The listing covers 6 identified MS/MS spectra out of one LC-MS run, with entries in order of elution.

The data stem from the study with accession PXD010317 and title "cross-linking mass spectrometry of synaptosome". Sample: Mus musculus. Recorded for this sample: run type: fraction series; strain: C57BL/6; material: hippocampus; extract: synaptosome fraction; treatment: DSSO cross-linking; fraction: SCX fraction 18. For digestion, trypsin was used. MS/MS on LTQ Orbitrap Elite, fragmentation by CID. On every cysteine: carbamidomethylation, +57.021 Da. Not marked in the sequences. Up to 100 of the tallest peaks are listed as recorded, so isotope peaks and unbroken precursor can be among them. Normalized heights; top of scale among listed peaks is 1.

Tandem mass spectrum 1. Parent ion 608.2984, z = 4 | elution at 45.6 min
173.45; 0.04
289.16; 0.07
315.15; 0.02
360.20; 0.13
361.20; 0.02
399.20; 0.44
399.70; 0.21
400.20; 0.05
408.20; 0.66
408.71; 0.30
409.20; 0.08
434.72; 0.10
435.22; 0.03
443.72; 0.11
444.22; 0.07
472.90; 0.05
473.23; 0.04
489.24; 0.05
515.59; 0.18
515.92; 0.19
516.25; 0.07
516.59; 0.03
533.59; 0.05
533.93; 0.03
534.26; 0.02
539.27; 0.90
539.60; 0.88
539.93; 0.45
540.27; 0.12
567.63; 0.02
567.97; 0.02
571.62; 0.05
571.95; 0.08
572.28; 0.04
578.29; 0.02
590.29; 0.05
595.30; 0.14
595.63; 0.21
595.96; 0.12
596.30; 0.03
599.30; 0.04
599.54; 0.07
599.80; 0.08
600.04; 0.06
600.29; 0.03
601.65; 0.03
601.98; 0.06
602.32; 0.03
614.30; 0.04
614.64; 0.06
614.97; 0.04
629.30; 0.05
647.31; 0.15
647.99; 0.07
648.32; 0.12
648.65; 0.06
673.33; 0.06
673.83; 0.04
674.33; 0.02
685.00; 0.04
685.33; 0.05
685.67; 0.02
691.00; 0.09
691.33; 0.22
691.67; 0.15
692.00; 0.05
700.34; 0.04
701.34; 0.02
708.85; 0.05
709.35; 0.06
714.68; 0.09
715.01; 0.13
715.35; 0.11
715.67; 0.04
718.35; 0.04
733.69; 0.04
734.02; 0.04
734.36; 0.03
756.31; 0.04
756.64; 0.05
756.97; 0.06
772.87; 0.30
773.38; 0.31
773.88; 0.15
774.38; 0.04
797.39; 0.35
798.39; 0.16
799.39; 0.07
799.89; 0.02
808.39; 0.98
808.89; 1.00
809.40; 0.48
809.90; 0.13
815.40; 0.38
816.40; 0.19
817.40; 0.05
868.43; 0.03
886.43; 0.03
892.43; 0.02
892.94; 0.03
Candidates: {"EERPREPPGPAEAQAPAGTEAGGR": "firm, 99%"}
Peak assignments:
289.16  y3
360.20  y4
489.24  y5
590.29  y6
647.31  y7
718.35  y8
815.40  y9
408.20  y9++
886.43  y10
443.72  y10++
797.39  b6
399.20  b6++
673.33  b12++
708.85  b13++
472.90  b13+++
772.87  b14++
515.59  b14+++
808.39  b15++
539.27  b15+++
571.62  b16+++
892.43  b17++
595.30  b17+++
614.30  b18+++
647.99  b19+++
691.00  b20+++
714.68  b21+++
733.69  b22+++
629.30  y7-H2O
315.15  y7-H2O++
700.34  y8-H2O
868.43  y10-H2O
434.72  y10-H2O++
599.80  b11-H2O++
600.29  b11-NH3++
361.20  y4 isotope
399.70  b6++ isotope
400.20  b6++ 2nd isotope
408.71  y9++ isotope
409.20  y9++ 2nd isotope
435.22  y10-H2O++ isotope
444.22  y10++ isotope
473.23  b13+++ isotope
515.92  b14+++ isotope
516.25  b14+++ 2nd isotope
516.59  b14+++ 3rd isotope
539.60  b15+++ isotope
539.93  b15+++ 2nd isotope
540.27  b15+++ 3rd isotope
571.95  b16+++ isotope
572.28  b16+++ 2nd isotope
595.63  b17+++ isotope
595.96  b17+++ 2nd isotope
596.30  b17+++ 3rd isotope
614.64  b18+++ isotope
614.97  b18+++ 2nd isotope
648.32  b19+++ isotope
648.65  b19+++ 2nd isotope
673.83  b12++ isotope
674.33  b12++ 2nd isotope
691.33  b20+++ isotope
691.67  b20+++ 2nd isotope
692.00  b20+++ 3rd isotope
701.34  y8-H2O isotope
709.35  b13++ isotope
715.01  b21+++ isotope
715.35  b21+++ 2nd isotope
715.67  b21+++ 3rd isotope
734.02  b22+++ isotope
734.36  b22+++ 2nd isotope
773.38  b14++ isotope
773.88  b14++ 2nd isotope
774.38  b14++ 3rd isotope
798.39  b6 isotope
799.39  b6 2nd isotope
808.89  b15++ isotope
809.40  b15++ 2nd isotope
809.90  b15++ 3rd isotope
816.40  y9 isotope
817.40  y9 2nd isotope
892.94  b17++ isotope

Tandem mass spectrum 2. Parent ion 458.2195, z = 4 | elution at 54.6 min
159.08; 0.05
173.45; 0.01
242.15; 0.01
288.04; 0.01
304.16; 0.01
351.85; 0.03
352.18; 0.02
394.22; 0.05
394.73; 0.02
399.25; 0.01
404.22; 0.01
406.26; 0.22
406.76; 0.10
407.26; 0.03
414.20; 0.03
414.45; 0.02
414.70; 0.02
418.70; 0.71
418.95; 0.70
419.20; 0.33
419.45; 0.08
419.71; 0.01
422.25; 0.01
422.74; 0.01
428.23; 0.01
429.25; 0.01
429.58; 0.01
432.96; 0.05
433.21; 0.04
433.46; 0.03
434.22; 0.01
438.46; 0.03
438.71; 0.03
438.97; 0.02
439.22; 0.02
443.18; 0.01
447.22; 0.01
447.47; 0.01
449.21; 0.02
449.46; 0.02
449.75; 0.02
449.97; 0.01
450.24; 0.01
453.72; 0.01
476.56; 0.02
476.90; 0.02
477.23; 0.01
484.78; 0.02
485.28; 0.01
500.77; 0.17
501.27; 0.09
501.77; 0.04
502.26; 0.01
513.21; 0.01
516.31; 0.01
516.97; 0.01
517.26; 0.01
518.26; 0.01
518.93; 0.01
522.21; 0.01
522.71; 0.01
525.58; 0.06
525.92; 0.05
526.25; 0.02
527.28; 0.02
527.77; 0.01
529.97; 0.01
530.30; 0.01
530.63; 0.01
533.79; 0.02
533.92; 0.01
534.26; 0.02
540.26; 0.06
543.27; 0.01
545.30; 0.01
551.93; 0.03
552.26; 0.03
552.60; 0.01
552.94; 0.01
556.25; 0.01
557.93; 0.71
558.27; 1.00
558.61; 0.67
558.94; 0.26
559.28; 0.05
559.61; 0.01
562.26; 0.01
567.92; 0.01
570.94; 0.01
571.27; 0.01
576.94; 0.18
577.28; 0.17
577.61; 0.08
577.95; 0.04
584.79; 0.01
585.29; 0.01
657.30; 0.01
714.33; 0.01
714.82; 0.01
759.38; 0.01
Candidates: {"TGPFCVDHEPGRAGTTK": "good, 90%"}
Peak assignments:
394.22  y8++
527.28  y10++
351.85  y10+++
584.79  y11++
714.33  y13++
476.56  y13+++
525.58  y14+++
557.93  y15+++
418.70  y15++++
576.94  y16+++
432.96  y16++++
159.08  b2
522.21  b9++
450.24  y9-NH3++
513.21  b9-H2O++
453.72  parent-H2O++++
352.18  y10+++ isotope
394.73  y8++ isotope
418.95  y15++++ isotope
419.20  y15++++ 2nd isotope
419.45  y15++++ 3rd isotope
433.21  y16++++ isotope
433.46  y16++++ 2nd isotope
476.90  y13+++ isotope
477.23  y13+++ 2nd isotope
522.71  b9++ isotope
525.92  y14+++ isotope
526.25  y14+++ 2nd isotope
527.77  y10++ isotope
558.27  y15+++ isotope
558.61  y15+++ 2nd isotope
558.94  y15+++ 3rd isotope
577.28  y16+++ isotope
577.61  y16+++ 2nd isotope
577.95  y16+++ 3rd isotope
585.29  y11++ isotope

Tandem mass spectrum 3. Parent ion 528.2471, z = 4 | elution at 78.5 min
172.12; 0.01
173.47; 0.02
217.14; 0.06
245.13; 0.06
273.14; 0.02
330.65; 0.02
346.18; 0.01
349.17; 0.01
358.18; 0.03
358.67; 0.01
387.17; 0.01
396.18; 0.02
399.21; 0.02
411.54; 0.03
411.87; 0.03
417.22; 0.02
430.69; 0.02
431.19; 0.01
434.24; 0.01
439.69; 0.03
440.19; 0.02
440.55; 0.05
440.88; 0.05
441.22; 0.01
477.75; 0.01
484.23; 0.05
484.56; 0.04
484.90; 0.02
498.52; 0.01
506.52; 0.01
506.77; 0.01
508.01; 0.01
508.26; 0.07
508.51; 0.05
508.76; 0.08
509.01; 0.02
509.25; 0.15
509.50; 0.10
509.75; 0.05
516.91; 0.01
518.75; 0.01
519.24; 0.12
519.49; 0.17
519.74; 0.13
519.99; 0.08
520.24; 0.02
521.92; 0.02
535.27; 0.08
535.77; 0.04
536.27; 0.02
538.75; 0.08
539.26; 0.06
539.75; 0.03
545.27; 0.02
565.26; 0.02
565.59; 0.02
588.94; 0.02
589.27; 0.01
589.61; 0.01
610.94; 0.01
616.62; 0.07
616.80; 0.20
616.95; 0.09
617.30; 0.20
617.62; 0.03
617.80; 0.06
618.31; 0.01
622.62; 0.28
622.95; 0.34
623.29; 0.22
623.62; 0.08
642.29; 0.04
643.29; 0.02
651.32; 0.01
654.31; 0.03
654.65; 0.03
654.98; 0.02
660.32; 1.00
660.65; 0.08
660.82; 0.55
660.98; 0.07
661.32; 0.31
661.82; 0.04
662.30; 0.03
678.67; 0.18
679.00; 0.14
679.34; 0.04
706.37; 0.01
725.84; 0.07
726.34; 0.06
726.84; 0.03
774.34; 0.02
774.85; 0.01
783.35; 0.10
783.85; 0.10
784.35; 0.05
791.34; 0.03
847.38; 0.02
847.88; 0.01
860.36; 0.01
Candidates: {"MLTAQDMSYDEARNLHSK": "firm, 99%"}
Peak assignments:
477.75  y8++
535.27  y9++
616.80  y10++
411.54  y10+++
660.32  y11++
440.55  y11+++
725.84  y12++
484.23  y12+++
783.35  y13++
847.38  y14++
565.26  y14+++
588.94  y15+++
622.62  y16+++
245.13  b2
346.18  b3
417.22  b4
545.27  b5
791.34  b7
651.32  y11-H2O++
774.34  y13-H2O++
399.21  b4-H2O
642.29  b6-H2O
860.36  b8-H2O
217.14  a2
411.87  y10+++ isotope
440.88  y11+++ isotope
441.22  y11+++ 2nd isotope
484.56  y12+++ isotope
484.90  y12+++ 2nd isotope
535.77  y9++ isotope
536.27  y9++ 2nd isotope
565.59  y14+++ isotope
589.27  y15+++ isotope
589.61  y15+++ 2nd isotope
617.30  y10++ isotope
617.80  y10++ 2nd isotope
618.31  y10++ 3rd isotope
622.95  y16+++ isotope
623.29  y16+++ 2nd isotope
623.62  y16+++ 3rd isotope
643.29  b6-H2O isotope
660.82  y11++ isotope
661.32  y11++ 2nd isotope
661.82  y11++ 3rd isotope
726.34  y12++ isotope
726.84  y12++ 2nd isotope
783.85  y13++ isotope
784.35  y13++ 2nd isotope
847.88  y14++ isotope

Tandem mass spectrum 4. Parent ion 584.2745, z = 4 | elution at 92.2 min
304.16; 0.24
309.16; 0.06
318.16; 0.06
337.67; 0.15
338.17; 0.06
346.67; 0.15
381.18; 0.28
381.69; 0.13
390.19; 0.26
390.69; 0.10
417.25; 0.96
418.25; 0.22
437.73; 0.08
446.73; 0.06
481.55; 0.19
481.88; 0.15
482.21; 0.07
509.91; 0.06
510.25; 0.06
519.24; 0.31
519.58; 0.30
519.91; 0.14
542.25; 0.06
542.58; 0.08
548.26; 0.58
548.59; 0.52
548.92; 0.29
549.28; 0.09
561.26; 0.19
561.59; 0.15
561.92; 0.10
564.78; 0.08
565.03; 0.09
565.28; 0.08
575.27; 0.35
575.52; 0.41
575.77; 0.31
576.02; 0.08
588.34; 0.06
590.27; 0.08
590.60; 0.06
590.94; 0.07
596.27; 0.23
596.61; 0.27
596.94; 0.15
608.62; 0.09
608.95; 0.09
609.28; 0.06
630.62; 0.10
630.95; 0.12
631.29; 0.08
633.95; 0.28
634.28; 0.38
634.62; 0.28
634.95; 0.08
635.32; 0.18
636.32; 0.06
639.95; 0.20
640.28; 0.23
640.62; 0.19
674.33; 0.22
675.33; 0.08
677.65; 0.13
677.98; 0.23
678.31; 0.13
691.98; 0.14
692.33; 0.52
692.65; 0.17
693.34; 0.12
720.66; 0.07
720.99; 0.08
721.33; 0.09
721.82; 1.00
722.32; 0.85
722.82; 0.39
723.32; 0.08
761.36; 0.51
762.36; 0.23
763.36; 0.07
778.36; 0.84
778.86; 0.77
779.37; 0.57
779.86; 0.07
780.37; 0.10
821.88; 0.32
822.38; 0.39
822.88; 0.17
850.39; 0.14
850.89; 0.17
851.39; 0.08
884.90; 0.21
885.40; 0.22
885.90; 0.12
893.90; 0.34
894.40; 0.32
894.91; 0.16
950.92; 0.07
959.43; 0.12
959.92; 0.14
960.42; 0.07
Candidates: {"LEDSENHRNAFEISGSMIER": "firm, 99%"}
Peak assignments:
304.16  y2
417.25  y3
635.32  y5
318.16  y5++
346.67  y6++
390.19  y7++
446.73  y8++
721.82  b12++
481.55  b12+++
778.36  b13++
519.24  b13+++
821.88  b14++
548.26  b14+++
850.39  b15++
893.90  b16++
596.27  b16+++
959.43  b17++
639.95  b17+++
677.65  b18+++
720.66  b19+++
309.16  y5-H2O++
674.33  y6-H2O
337.67  y6-H2O++
761.36  y7-H2O
381.18  y7-H2O++
437.73  y8-H2O++
884.90  b16-H2O++
338.17  y6-H2O++ isotope
381.69  y7-H2O++ isotope
390.69  y7++ isotope
418.25  y3 isotope
481.88  b12+++ isotope
482.21  b12+++ 2nd isotope
519.58  b13+++ isotope
519.91  b13+++ 2nd isotope
548.59  b14+++ isotope
548.92  b14+++ 2nd isotope
596.61  b16+++ isotope
596.94  b16+++ 2nd isotope
636.32  y5 isotope
640.28  b17+++ isotope
640.62  b17+++ 2nd isotope
675.33  y6-H2O isotope
677.98  b18+++ isotope
678.31  b18+++ 2nd isotope
720.99  b19+++ isotope
721.33  b19+++ 2nd isotope
722.32  b12++ isotope
722.82  b12++ 2nd isotope
723.32  b12++ 3rd isotope
762.36  y7-H2O isotope
778.86  b13++ isotope
779.37  b13++ 2nd isotope
779.86  b13++ 3rd isotope
822.38  b14++ isotope
822.88  b14++ 2nd isotope
850.89  b15++ isotope
851.39  b15++ 2nd isotope
885.40  b16-H2O++ isotope
885.90  b16-H2O++ 2nd isotope
894.40  b16++ isotope
894.91  b16++ 2nd isotope
959.92  b17++ isotope
960.42  b17++ 2nd isotope

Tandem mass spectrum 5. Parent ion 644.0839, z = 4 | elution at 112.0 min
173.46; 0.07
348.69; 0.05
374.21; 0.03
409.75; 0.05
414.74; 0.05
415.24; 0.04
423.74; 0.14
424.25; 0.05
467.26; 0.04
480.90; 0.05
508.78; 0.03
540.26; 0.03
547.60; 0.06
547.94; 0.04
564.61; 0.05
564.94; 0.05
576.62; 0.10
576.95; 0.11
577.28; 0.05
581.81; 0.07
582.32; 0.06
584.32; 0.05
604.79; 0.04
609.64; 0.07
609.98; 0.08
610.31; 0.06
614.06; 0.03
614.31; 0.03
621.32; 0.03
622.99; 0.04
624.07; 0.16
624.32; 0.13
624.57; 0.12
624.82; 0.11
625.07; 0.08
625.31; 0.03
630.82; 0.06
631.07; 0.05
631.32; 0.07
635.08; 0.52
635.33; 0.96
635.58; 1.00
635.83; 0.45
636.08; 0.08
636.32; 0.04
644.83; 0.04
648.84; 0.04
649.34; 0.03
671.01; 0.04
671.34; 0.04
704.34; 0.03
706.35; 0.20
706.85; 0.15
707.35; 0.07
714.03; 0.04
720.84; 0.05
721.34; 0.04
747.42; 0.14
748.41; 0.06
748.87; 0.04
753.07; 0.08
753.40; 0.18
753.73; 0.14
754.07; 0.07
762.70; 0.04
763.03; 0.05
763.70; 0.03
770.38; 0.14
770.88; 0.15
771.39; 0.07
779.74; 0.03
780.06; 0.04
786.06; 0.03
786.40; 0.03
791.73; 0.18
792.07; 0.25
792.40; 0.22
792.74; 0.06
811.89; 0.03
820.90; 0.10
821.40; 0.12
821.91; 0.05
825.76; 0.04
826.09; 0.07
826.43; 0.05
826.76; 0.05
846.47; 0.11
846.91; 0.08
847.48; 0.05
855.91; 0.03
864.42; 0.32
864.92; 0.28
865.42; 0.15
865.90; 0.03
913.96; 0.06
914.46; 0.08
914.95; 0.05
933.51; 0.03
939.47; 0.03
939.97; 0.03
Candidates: {"TVGRFSVVSTQDEWTLASPHSLR": "firm, 99%"}
Peak assignments:
348.69  y6++
584.32  y10++
648.84  y11++
706.35  y12++
770.38  y13++
820.90  y14++
547.60  y14+++
864.42  y15++
576.62  y15+++
913.96  y16++
609.64  y16+++
791.73  y21+++
747.42  b7
374.21  b7++
846.47  b8
423.74  b8++
933.51  b9
467.26  b9++
581.81  b11++
939.47  b17++
811.89  y14-H2O++
855.91  y15-NH3++
631.32  b6-NH3
414.74  b8-H2O++
508.78  b10-H2O++
630.82  b12-NH3++
415.24  b8-H2O++ isotope
424.25  b8++ isotope
547.94  y14+++ isotope
576.95  y15+++ isotope
577.28  y15+++ 2nd isotope
582.32  b11++ isotope
609.98  y16+++ isotope
610.31  y16+++ 2nd isotope
649.34  y11++ isotope
706.85  y12++ isotope
707.35  y12++ 2nd isotope
748.41  b7 isotope
770.88  y13++ isotope
771.39  y13++ 2nd isotope
792.07  y21+++ isotope
792.40  y21+++ 2nd isotope
792.74  y21+++ 3rd isotope
821.40  y14++ isotope
821.91  y14++ 2nd isotope
847.48  b8 isotope
864.92  y15++ isotope
865.42  y15++ 2nd isotope
914.46  y16++ isotope
914.95  y16++ 2nd isotope
939.97  b17++ isotope

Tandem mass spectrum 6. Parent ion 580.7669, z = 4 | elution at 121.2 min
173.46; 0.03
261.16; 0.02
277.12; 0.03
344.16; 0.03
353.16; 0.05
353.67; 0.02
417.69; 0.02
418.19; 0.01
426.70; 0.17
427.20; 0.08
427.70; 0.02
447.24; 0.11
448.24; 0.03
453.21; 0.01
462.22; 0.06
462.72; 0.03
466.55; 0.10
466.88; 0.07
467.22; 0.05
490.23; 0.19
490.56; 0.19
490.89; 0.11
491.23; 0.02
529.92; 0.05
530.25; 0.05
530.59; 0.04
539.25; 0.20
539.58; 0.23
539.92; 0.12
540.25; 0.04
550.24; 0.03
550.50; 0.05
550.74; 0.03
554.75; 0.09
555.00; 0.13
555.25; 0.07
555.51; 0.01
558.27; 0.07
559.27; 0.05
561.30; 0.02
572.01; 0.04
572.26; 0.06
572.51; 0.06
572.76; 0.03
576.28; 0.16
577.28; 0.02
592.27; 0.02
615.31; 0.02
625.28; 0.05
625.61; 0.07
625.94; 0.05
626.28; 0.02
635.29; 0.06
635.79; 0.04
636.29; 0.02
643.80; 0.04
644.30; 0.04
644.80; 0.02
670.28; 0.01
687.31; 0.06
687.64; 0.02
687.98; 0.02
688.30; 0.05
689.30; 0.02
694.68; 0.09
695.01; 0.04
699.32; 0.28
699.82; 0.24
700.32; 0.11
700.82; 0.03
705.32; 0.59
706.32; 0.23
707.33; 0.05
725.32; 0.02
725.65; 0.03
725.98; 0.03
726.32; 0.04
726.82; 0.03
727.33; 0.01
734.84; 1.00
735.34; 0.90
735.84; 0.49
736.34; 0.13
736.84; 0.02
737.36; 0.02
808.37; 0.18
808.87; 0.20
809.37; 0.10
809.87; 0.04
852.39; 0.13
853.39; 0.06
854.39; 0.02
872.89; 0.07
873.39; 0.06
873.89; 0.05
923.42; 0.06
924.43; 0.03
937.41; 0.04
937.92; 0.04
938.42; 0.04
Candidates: {"DVLGMRHEEMAQAFEEWNK": "firm, 99%"}
Peak assignments:
261.16  y2
447.24  y3
576.28  y4
705.32  y5
353.16  y5++
852.39  y6
426.70  y6++
923.42  y7
462.22  y7++
550.24  y13+++
635.29  b11++
699.32  b12++
466.55  b12+++
734.84  b13++
490.23  b13+++
808.37  b14++
539.25  b14+++
872.89  b15++
937.41  b16++
625.28  b16+++
687.31  b17+++
725.32  b18+++
558.27  y4-H2O
688.30  y5-NH3
344.16  y5-H2O++
417.69  y6-H2O++
453.21  y7-H2O++
277.12  int FE
353.67  y5++ isotope
418.19  y6-H2O++ isotope
427.20  y6++ isotope
427.70  y6++ 2nd isotope
448.24  y3 isotope
462.72  y7++ isotope
466.88  b12+++ isotope
467.22  b12+++ 2nd isotope
490.56  b13+++ isotope
490.89  b13+++ 2nd isotope
491.23  b13+++ 3rd isotope
539.58  b14+++ isotope
539.92  b14+++ 2nd isotope
540.25  b14+++ 3rd isotope
559.27  y4-H2O isotope
577.28  y4 isotope
625.61  b16+++ isotope
625.94  b16+++ 2nd isotope
626.28  b16+++ 3rd isotope
635.79  b11++ isotope
636.29  b11++ 2nd isotope
687.64  b17+++ isotope
687.98  b17+++ 2nd isotope
689.30  y5-NH3 isotope
699.82  b12++ isotope
700.32  b12++ 2nd isotope
700.82  b12++ 3rd isotope
706.32  y5 isotope
707.33  y5 2nd isotope
735.34  b13++ isotope
735.84  b13++ 2nd isotope
736.34  b13++ 3rd isotope
808.87  b14++ isotope
809.37  b14++ 2nd isotope
809.87  b14++ 3rd isotope
853.39  y6 isotope
873.39  b15++ isotope
873.89  b15++ 2nd isotope
924.43  y7 isotope
937.92  b16++ isotope
938.42  b16++ 2nd isotope